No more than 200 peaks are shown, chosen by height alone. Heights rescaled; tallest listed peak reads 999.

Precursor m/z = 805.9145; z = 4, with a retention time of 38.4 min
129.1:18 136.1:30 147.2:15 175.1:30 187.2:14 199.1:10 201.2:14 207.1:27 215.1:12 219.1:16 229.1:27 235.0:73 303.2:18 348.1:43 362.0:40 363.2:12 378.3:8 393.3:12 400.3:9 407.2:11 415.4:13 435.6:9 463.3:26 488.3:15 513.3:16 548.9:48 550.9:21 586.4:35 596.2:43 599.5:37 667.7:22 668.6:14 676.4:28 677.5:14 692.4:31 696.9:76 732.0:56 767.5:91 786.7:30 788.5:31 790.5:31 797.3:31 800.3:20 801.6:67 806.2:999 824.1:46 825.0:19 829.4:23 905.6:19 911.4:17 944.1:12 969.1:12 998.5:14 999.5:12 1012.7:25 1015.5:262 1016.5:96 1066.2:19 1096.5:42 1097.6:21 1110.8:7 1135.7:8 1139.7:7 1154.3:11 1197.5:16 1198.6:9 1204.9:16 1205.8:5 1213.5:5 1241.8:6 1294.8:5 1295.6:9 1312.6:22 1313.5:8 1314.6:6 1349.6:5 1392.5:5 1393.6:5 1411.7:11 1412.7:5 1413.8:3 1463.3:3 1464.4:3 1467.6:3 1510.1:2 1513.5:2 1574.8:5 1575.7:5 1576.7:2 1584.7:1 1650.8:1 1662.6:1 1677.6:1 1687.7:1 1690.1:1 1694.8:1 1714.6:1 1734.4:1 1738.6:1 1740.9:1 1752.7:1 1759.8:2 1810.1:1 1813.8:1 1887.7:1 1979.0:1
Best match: HRIVGIHTEGAYQAIYVDTPGLHMEEKR
Reliability: 0.99
Mods: none
Formula: C142H222N42O42S
Backbone bonds with an ion: 18 of 27
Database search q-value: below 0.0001
Measured neutral mass: 3219.629 Da
Order not fixed by the main ion series: H1-I3, V4-I6, E9-G10, P20-L22, M24-E26
Assigned peaks: 1015.5 is a9 | 767.5 is b14++ | 801.6 is prec-H2O++++ | 732.0 is b13++ | 548.9 is y9++ | 824.1 is b15++ | 1096.5 is y9 | 599.5 is y10++ | 586.4 is b11++ | 692.4 is y5 | 175.1 is y1 | 136.1 is imm(Y) | 676.4 is b6 | 1012.7 is b18++ | 829.4 is y6 | 1312.6 is y11 | 667.7 is b12++ | 1097.6 is y9 isotope | 550.9 is b10++ | 905.6 is b16++ | 303.2 is y2 | 1197.5 is y10 | 1204.9 is y21++ | 488.3 is b4-H2O | 677.5 is b6 isotope | 944.1 is y16++ | 1154.3 is y20++ | 407.2 is b3 | 1411.7 is y12 | 1198.6 is y10 isotope | 1295.6 is y11-NH3 | 1313.5 is y11 isotope | 1412.7 is y12 isotope

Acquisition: Protease used: trypsin. The spectra come from Orbitrap Fusion, and fragmentation was by HCD. Fragment tolerance: 0.5 m/z.